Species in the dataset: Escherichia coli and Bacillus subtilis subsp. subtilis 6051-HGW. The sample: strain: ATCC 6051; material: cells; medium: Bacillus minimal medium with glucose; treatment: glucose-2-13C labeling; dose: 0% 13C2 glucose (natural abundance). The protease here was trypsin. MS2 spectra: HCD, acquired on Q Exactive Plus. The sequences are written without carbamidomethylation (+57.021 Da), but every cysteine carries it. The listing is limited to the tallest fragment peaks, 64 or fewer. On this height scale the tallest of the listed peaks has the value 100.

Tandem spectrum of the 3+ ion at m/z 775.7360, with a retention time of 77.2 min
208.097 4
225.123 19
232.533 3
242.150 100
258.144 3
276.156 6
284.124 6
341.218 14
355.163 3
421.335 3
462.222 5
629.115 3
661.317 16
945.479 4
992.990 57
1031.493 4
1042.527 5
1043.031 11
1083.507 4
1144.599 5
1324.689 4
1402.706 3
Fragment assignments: y2+ at 276.156 | y4+ at 462.222 | y6+ at 661.317 | y9+ at 1031.493 | y10+ at 1144.599 | y18++ at 992.990 | y19++ at 1042.527 | b2+ at 242.150 | b3+ at 341.218 | y2-H2O+ at 258.144 | b2-NH3+ at 225.123 | int. PAD at 284.124 | int. PADA at 355.163 | y19++ 13C at 1043.031
Suggested sequence: LQVPADATKEQLEQLAQADEK
ID confidence: 90%
Chemical formula: C99H165N27O37 | Explained intensity: 90% | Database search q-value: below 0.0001